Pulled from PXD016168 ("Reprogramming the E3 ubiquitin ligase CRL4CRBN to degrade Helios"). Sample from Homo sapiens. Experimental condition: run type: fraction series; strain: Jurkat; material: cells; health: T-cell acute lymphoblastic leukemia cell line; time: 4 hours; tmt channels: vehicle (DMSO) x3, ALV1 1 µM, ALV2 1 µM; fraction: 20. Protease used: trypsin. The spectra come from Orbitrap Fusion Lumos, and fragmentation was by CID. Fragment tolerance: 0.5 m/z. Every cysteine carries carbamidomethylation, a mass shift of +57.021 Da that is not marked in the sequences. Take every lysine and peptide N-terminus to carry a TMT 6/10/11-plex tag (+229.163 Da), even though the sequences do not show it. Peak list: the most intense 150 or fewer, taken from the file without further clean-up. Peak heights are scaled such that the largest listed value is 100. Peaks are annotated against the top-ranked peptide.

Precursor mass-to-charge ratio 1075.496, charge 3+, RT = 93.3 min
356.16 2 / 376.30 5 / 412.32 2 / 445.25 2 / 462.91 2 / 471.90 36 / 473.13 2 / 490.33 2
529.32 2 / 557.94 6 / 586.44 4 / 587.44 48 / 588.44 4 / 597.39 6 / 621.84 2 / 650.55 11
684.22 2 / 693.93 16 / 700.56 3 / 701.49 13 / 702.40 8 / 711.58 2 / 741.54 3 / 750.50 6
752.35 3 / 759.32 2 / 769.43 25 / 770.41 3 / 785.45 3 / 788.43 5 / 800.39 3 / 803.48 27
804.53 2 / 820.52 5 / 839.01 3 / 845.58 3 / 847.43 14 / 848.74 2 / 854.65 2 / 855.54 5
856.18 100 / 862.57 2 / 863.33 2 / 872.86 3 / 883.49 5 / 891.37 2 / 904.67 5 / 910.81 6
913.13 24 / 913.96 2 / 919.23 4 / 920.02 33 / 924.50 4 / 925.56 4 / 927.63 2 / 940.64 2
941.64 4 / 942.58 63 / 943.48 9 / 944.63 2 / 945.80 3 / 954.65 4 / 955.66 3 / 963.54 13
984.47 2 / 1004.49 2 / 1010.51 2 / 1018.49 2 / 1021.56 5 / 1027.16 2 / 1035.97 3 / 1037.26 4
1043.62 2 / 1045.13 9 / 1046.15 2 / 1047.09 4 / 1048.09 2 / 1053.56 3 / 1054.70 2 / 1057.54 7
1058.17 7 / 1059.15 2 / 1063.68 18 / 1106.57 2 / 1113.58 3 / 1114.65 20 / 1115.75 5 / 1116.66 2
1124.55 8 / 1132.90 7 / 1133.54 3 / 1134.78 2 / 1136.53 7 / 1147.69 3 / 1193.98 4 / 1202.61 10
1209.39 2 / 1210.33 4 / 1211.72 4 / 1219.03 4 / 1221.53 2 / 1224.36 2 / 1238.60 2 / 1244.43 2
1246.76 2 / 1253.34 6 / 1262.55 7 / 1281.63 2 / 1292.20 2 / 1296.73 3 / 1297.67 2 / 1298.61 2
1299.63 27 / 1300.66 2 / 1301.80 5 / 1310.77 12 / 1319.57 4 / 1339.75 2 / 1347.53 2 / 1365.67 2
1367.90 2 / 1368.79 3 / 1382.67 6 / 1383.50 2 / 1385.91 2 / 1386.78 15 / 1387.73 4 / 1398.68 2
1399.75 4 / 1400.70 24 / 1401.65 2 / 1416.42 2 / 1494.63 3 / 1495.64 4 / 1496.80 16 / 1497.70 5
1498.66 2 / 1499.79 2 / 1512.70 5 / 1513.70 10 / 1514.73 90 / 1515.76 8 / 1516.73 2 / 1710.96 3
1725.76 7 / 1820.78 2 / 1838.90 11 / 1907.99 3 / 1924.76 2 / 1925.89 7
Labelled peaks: 376.30 y_1+ +K, 490.33 y_2+ +N, 701.49 y_4+ +NP, 845.58 y_6+ +GS, 942.58 y_7+ +P, 471.90 y_7++, 1114.65 y_9+ +GD, 1386.78 y_12+ +SGQ, 693.93 y_12++, 1499.79 y_13+ +L, 750.50 y_13++, 1710.96 y_15+ +PN, 856.18 y_15++, 913.13 y_16++ +N, 1045.13 y_18++ +YT, 1211.72 y_20++ +W(+31.99)D, 803.48 b_5+, 1021.56 b_6+ +W(+31.99), 1136.53 b_7+ +D, 1299.63 b_8+ +Y, 1400.70 b_9+ +T, 1514.73 b_10+ +N, 1725.76 b_12+ +PN, 1838.90 b_13+ +L, 920.02 b_13++, 1925.89 b_14+ +S, 1202.61 y_20-H2O++, 785.45 b_5-H2O+, 1004.49 b_6-NH3+, 1382.67 b_9-H2O+, 1496.80 b_10-H2O+, 587.44 y_3+ or b_3+, 650.55 y_11++ or b_8++, 847.43 y_15-NH3++ or y_15-H2O++, 963.54 y_17++ or b_14++, 1310.77 b_22-H2O++ or y_22-H2O++, 804.53 b_5+ M+1, 943.48 y_7+ M+1, 1115.75 y_9+ M+1, 1300.66 b_8+ M+1, 1383.50 b_9-H2O+ M+1, 1387.73 y_12+ M+1, 1401.65 b_9+ M+1, 1515.76 b_10+ M+1
Possible identities:
1. NDQDTW(+31.99)DYTNPNLSGQGDPGSNPNK | highly likely
Mods: dioxidation on W6
Monoisotopic mass: 3223.4696 Da
Share of listed intensity explained: 66%
Bond coverage: 15 of 24
Protein: Heterogeneous nuclear ribonucleoprotein L (HNRNPL, P14866)
Location: 278-302
Taxon: Homo sapiens
Neutral mass: 3223.466 Da